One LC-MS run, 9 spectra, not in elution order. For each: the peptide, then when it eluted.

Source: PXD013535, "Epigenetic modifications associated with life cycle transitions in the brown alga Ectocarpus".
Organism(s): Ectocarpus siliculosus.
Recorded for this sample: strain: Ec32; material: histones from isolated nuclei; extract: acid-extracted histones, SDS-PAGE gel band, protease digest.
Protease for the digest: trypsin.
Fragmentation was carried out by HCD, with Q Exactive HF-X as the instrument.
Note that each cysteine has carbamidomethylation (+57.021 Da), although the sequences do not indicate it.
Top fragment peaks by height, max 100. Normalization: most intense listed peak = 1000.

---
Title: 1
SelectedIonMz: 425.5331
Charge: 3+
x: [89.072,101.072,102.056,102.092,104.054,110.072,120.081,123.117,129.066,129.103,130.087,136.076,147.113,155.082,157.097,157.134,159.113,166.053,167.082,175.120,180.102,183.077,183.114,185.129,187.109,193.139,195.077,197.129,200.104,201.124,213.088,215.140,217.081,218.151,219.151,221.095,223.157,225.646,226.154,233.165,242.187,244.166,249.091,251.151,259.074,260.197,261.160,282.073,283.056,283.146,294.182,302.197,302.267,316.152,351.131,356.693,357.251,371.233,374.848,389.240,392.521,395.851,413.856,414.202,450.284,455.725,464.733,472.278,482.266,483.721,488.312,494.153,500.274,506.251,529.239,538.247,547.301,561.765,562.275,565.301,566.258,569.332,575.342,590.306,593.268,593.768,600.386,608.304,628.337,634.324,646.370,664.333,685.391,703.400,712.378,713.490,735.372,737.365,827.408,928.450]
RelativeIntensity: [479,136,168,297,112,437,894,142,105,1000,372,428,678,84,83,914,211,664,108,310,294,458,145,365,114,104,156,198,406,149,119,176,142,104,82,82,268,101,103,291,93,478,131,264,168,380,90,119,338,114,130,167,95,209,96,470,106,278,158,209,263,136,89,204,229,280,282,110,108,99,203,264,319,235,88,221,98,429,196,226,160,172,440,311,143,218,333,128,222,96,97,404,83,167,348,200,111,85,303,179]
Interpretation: AQM[Oxidation]TDFDRFK
Probability correct: 0.99
Annotation:
  147.113 y_1
  294.182 y_2
  450.284 y_3
  225.646 y_3^2+
  712.378 y_5
  356.693 y_5^2+
  827.408 y_6
  414.202 y_6^2+
  928.450 y_7
  464.733 y_7^2+
  538.247 y_8^2+
  200.104 b_2
  129.103 y_1-H2O
  130.087 y_1-NH3
  547.301 y_4-H2O
  455.725 y_7-H2O^2+
  506.251 y_8-CH4SO^2+
  529.239 y_8-H2O^2+
  593.268 y_9-H2O^2+
  593.768 y_9-NH3^2+
  183.077 b_2-NH3
  101.072 immonium Q
  104.054 immonium M
  120.081 immonium F
Elution time: 33.7 minutes

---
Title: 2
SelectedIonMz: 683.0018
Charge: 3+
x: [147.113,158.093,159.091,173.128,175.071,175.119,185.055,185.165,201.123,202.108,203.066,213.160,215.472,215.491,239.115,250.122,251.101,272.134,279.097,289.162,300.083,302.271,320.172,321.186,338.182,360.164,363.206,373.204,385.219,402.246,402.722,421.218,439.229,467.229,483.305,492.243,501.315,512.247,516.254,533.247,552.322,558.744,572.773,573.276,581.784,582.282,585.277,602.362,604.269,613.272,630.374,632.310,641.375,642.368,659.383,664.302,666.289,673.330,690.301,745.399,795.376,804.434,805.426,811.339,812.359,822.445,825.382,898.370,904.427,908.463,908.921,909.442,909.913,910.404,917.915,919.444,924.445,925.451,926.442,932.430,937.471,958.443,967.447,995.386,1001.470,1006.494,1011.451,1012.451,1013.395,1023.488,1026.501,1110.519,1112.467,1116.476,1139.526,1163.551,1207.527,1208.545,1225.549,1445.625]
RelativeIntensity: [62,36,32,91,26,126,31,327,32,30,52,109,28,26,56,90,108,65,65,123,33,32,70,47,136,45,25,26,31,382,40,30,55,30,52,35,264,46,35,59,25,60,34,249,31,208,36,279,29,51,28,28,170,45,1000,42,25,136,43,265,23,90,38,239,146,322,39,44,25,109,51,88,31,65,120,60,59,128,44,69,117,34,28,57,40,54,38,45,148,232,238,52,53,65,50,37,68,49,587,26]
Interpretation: LVNRFDYDSDYGTVLNR
Probability correct: 0.99
Annotation:
  175.119 y_1
  289.162 y_2
  402.246 y_3
  501.315 y_4
  602.362 y_5
  659.383 y_6
  822.445 y_7
  937.471 y_8
  1139.526 y_10
  917.915 y_15^2+
  967.447 y_16^2+
  213.160 b_2
  483.305 b_4
  630.374 b_5
  745.399 b_6
  373.204 b_6^2+
  908.463 b_7
  1023.488 b_8
  512.247 b_8^2+
  1110.519 b_9
  1225.549 b_10
  613.272 b_10^2+
  1445.625 b_12
  158.093 y_1-NH3
  272.134 y_2-NH3
  385.219 y_3-NH3
  641.375 y_6-H2O
  321.186 y_6-H2O^2+
  804.434 y_7-H2O
  805.426 y_7-NH3
  402.722 y_7-H2O^2+
  1006.494 y_9-H2O
  908.921 y_15-H2O^2+
  958.443 y_16-H2O^2+
  1207.527 b_10-H2O
  604.269 b_10-H2O^2+
  185.165 a_2
  173.128 int. TV-CO
  175.071 int. DS-CO
  185.055 int. DS-H2O
  201.123 int. TV
  203.066 int. DS
  251.101 int. DY-CO
  279.097 int. DY
  533.247 int. NRFD
Elution time: 58.5 minutes

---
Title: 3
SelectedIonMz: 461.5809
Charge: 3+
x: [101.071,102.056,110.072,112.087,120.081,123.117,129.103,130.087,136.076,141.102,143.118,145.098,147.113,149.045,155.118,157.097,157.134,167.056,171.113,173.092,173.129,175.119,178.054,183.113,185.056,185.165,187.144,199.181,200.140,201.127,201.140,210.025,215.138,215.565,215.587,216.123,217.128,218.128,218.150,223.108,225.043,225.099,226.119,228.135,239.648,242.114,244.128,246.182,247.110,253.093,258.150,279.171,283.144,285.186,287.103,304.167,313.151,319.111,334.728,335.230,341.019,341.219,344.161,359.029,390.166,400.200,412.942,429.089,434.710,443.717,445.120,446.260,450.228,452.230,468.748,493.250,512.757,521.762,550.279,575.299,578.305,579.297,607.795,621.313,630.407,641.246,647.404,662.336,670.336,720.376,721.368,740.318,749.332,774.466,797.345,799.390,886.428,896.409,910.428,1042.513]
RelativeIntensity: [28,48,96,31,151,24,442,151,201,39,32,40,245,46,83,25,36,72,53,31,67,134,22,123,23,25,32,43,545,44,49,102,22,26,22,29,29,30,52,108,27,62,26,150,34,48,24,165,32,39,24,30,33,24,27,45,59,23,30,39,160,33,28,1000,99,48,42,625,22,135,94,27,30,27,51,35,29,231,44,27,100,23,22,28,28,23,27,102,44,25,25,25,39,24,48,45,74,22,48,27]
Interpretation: NLIGVSHSEAEVK
Probability correct: 0.99
Annotation:
  147.113 y_1
  246.182 y_2
  446.260 y_4
  575.299 y_5
  662.336 y_6
  799.390 y_7
  400.200 y_7^2+
  886.428 y_8
  443.717 y_8^2+
  493.250 y_9^2+
  1042.513 y_10
  521.762 y_10^2+
  578.305 y_11^2+
  228.135 b_2
  341.219 b_3
  129.103 y_1-H2O
  130.087 y_1-NH3
  434.710 y_8-H2O^2+
  512.757 y_10-H2O^2+
  200.140 a_2
  226.119 int. GVS-H2O
  244.128 int. GVS
  102.056 immonium E
  110.072 immonium H
  201.140 a_2 13C
Elution time: 34.1 minutes

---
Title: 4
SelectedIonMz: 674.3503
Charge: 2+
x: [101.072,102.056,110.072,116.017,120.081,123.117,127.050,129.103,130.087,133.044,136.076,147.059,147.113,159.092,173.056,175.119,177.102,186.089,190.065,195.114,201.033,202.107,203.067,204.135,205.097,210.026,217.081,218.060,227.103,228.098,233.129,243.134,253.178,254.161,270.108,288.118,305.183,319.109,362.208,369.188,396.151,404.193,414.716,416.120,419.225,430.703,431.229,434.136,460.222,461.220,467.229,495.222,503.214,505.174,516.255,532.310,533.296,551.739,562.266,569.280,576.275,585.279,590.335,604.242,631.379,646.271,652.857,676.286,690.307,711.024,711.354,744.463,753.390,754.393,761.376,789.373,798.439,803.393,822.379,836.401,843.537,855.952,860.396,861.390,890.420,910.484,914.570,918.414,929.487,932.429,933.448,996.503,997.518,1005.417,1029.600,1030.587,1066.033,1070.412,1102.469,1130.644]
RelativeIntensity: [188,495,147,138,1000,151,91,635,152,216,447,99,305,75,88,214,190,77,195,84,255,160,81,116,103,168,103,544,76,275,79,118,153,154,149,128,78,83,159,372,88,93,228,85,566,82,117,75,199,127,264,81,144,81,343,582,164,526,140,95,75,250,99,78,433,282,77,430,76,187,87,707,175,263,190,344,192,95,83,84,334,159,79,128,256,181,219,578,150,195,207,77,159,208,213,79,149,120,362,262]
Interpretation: GCTDAVLVLGGTGK
Probability correct: 0.99
Annotation:
  147.113 y_1
  204.135 y_2
  305.183 y_3
  362.208 y_4
  419.225 y_5
  532.310 y_6
  631.379 y_7
  744.463 y_8
  843.537 y_9
  914.570 y_10
  1029.600 y_11
  1130.644 y_12
  218.060 b_2
  319.109 b_3
  434.136 b_4
  505.174 b_5
  604.242 b_6
  929.487 b_9
  129.103 y_1-H2O
  130.087 y_1-NH3
  416.120 b_4-H2O
  190.065 a_2
  270.108 int. TDA-H2O
  288.118 int. TDA
  133.044 immonium C(cam)
Elution time: 56.0 minutes

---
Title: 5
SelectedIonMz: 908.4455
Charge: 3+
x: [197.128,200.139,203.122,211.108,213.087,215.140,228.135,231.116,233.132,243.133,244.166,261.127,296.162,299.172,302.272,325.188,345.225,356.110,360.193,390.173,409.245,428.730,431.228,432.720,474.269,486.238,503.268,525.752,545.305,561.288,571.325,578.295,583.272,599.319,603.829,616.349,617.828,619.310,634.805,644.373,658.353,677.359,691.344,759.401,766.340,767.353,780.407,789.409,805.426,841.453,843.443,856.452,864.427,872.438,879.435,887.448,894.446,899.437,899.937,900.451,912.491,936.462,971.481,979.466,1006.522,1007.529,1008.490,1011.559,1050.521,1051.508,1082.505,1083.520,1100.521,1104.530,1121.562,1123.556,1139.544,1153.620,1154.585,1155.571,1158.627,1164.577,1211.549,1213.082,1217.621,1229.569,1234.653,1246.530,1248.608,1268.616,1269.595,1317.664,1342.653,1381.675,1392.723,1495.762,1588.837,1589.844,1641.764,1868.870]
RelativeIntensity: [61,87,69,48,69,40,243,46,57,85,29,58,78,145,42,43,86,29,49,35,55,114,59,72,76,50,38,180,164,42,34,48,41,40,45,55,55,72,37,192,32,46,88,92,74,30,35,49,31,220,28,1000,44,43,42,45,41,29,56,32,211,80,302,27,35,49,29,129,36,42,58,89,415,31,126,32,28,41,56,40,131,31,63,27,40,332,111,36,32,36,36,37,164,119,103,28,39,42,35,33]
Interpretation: LNAFGLKFDDLM[Oxidation]IEEDPDVAEAVR
Probability correct: 0.99
Annotation:
  345.225 y_3
  474.269 y_4
  545.305 y_5
  644.373 y_6
  759.401 y_7
  856.452 y_8
  428.730 y_8^2+
  971.481 y_9
  486.238 y_9^2+
  1100.521 y_10
  1229.569 y_11
  1342.653 y_12
  1139.544 y_20^2+
  1213.082 y_21^2+
  1248.608 y_22^2+
  228.135 b_2
  299.172 b_3
  503.268 b_5
  616.349 b_6
  1121.562 b_10
  561.288 b_10^2+
  1234.653 b_11
  617.828 b_11^2+
  1381.675 b_12
  691.344 b_12^2+
  1082.505 y_10-H2O
  1211.549 y_11-H2O
  211.108 b_2-NH3
  599.319 b_6-NH3
  1104.530 b_10-NH3
  1217.621 b_11-NH3
  200.139 a_2
  213.087 int. DP
  215.140 int. IE-CO
  233.132 int. LM[Oxidation]-CO
  243.133 int. IE
  261.127 int. LM[Oxidation]
  390.173 int. M[Oxidation]IE
  583.272 int. PDVAEA
Likely co-fragmented peptide: NLPVYAFVAPLEQAQR [z=2] - b_3 325.188, b_6 658.353, b_7 805.426, y_7 841.453, y_8 912.491, y_9 1011.559, y_10 1158.627, y_12 1392.723
Elution time: 86.7 minutes

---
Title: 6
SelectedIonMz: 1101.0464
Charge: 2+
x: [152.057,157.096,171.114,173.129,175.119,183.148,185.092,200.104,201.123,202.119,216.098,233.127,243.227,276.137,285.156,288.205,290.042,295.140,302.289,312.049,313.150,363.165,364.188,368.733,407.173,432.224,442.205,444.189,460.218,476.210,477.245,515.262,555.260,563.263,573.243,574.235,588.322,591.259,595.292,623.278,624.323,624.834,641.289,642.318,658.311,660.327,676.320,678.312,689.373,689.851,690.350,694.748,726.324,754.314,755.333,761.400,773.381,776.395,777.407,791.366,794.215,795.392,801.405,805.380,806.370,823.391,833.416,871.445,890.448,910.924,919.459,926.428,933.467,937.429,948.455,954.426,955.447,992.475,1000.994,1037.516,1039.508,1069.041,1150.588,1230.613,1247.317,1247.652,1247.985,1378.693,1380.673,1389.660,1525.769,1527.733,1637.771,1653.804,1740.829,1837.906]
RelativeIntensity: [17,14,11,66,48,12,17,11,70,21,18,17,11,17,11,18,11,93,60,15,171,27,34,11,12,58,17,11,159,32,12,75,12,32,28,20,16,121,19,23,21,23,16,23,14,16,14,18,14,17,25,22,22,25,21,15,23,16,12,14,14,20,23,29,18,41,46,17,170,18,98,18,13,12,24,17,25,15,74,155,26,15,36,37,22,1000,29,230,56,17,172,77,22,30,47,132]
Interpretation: SLYPSQFMPIFGGSTGGWLR
Probability correct: 0.99
Annotation:
  175.119 y_1
  288.205 y_2
  588.322 y_5
  689.373 y_6
  776.395 y_7
  833.416 y_8
  890.448 y_9
  1037.516 y_10
  1150.588 y_11
  1247.652 y_12
  624.323 y_12^2+
  1378.693 y_13
  689.851 y_13^2+
  1525.769 y_14
  1653.804 y_15
  1740.829 y_16
  1837.906 y_17
  919.459 y_17^2+
  1000.994 y_18^2+
  201.123 b_2
  364.188 b_3
  676.320 b_6
  823.391 b_7
  954.426 b_8
  1230.613 y_12-NH3
  992.475 y_18-NH3^2+
  658.311 b_6-H2O
  805.380 b_7-H2O
  806.370 b_7-NH3
  937.429 b_8-NH3
  173.129 a_2
  157.096 int. PS-CO
  185.092 int. PS
  216.098 int. SQ
  276.137 int. QF
  295.140 int. PSQ-H2O
  313.150 int. PSQ
  363.165 int. SQF
  407.173 int. QFM
  460.218 int. PSQF
  591.259 int. PSQFM
  690.350 y_13^2+ 13C
Elution time: 99.6 minutes

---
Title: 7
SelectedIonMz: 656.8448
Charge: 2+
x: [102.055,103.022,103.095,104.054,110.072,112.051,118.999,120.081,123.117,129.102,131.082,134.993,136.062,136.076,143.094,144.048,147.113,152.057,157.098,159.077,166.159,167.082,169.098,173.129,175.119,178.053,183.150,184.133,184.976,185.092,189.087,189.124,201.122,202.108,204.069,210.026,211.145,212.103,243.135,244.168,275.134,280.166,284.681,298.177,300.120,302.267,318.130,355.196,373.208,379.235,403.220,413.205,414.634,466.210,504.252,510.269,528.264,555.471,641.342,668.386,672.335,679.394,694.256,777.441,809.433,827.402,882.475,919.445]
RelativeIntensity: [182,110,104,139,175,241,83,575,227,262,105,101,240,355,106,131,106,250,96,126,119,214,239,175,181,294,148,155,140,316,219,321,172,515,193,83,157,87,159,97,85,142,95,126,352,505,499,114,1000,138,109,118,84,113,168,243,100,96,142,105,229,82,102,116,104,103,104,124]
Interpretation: TSELPLPAMPSLG
Probability correct: 0.99
Annotation:
  189.124 y_2
  373.208 y_4
  504.252 y_5
  672.335 y_7
  882.475 y_9
  189.087 b_2
  318.130 b_3
  528.264 b_5
  641.342 b_6
  809.433 b_8
  355.196 y_4-H2O
  300.120 b_3-H2O
  413.205 b_4-H2O
  280.166 int. PSL-H2O
  298.177 int. PSL
  379.235 int. PLPA
  102.055 immonium E
  104.054 immonium M
Elution time: 94.0 minutes

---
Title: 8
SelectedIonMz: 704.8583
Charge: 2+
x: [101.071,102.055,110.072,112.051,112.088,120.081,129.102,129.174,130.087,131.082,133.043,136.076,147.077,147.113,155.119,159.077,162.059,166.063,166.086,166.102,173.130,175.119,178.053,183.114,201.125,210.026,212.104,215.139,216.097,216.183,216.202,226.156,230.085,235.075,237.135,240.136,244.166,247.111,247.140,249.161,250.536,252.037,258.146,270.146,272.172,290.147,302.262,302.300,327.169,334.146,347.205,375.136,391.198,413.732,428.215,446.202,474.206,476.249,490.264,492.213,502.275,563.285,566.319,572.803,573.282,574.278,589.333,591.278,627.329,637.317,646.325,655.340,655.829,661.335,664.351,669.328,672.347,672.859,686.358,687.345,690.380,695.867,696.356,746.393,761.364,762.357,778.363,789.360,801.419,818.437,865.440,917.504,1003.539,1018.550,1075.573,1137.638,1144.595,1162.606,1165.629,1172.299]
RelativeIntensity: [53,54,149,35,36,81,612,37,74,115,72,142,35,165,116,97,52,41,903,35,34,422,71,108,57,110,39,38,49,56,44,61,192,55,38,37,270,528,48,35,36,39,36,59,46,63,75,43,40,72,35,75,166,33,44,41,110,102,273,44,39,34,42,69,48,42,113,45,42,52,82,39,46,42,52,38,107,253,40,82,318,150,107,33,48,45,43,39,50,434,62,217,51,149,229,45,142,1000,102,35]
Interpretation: VM[Oxidation]SGTVQTVVTDR
Probability correct: 0.99
Annotation:
  175.119 y_1
  290.147 y_2
  391.198 y_3
  490.264 y_4
  589.333 y_5
  690.380 y_6
  818.437 y_7
  917.504 y_8
  1018.550 y_9
  1075.573 y_10
  1162.606 y_11
  247.111 b_2
  334.146 b_3
  492.213 b_5
  591.278 b_6
  801.419 y_7-NH3
  1144.595 y_11-H2O
  572.803 y_11-H2O^2+
  646.325 y_12-H2O^2+
  183.114 b_2-CH4SO
  270.146 b_3-CH4SO
  327.169 b_4-CH4SO
  428.215 b_5-CH4SO
  474.206 b_5-H2O
  655.340 b_7-CH4SO
  563.285 a_6
  672.859 p-CH4SO^2+
  131.082 int. GT-CO
  159.077 int. GT
  173.130 int. TV-CO
  201.125 int. TV
  235.075 int. M[Oxidation]S
  240.136 int. GTV-H2O
  258.146 int. GTV
  101.071 immonium Q
  112.088 immonium R-NH3
Elution time: 37.7 minutes

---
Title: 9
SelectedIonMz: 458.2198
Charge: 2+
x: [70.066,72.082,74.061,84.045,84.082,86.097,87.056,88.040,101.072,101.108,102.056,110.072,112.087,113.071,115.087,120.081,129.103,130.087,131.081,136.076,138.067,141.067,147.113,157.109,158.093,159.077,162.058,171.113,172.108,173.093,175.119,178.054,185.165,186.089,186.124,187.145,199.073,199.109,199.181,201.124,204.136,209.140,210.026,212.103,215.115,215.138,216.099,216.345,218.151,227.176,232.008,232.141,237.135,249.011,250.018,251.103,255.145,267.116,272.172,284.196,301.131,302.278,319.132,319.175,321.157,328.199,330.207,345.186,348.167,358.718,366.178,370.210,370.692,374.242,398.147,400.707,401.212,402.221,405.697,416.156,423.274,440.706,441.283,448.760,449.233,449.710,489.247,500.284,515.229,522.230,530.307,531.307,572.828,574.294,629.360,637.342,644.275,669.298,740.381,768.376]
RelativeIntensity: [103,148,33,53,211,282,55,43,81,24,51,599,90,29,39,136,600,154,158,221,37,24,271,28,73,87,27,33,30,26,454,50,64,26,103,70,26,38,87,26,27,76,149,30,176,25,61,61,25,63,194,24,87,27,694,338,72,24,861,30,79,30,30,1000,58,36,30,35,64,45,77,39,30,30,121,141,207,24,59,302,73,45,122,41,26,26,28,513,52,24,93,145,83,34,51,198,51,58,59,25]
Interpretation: DYHVEPR
Probability correct: 0.99
Annotation:
  175.119 y_1
  272.172 y_2
  401.212 y_3
  500.284 y_4
  637.342 y_5
  319.175 y_5^2+
  400.707 y_6^2+
  416.156 b_3
  515.229 b_4
  157.109 y_1-H2O
  158.093 y_1-NH3
  255.145 y_2-NH3
  398.147 b_3-H2O
  88.040 a_1
  251.103 a_2
  449.710 p-NH3^2+
  209.140 int. HV-CO
  237.135 int. HV
  301.131 int. YH
  348.167 int. HVE-H2O
  366.178 int. HVE
  70.066 immonium P
  72.082 immonium V
  84.045 immonium E-H2O
  102.056 immonium E
  110.072 immonium H
  112.087 immonium R-NH3
  136.076 immonium Y
Elution time: 23.7 minutes